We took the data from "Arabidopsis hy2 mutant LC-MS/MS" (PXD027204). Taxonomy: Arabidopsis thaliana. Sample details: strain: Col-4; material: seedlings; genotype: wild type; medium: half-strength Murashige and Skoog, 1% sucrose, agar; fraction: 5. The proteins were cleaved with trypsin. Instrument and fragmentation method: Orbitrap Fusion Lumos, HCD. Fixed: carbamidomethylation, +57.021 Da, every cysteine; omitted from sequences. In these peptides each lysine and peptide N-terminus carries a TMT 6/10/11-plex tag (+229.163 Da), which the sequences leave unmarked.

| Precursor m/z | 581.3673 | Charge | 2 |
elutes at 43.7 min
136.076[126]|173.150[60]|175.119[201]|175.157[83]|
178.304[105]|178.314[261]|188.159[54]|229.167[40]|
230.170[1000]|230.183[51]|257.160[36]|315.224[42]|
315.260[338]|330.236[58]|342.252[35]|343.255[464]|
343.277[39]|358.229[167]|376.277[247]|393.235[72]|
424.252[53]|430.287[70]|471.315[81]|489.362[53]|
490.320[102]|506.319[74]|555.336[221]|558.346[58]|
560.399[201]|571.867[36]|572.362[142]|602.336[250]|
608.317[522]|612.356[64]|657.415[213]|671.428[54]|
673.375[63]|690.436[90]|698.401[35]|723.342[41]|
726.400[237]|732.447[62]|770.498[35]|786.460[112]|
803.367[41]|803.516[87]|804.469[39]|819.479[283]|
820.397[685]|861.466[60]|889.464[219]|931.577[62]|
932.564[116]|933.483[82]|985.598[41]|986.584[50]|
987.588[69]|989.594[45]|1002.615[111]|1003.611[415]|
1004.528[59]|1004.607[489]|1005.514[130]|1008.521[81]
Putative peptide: ISGDALK
Confidence in the match: probable
Next best: none in contention
Modified residues: only the fixed ones
Molecular formula: C46[13C]8H94N10[15N]2O15
Error: +2.6 ppm
Explained intensity: 37%
Bond coverage: 5 of 6
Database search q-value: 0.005
Precursor neutral mass: 1160.720 Da
Order not fixed by the main ion series: G3-D4
Marked peaks:
230.170,whole tag
315.260,a1
343.255,b1
376.277,y1
430.287,b2
489.362,y2
560.399,y3
572.362,precursor-H2O++
602.336,b4
657.415,y4-H2O
673.375,b5
732.447,y5
786.460,b6
819.479,y6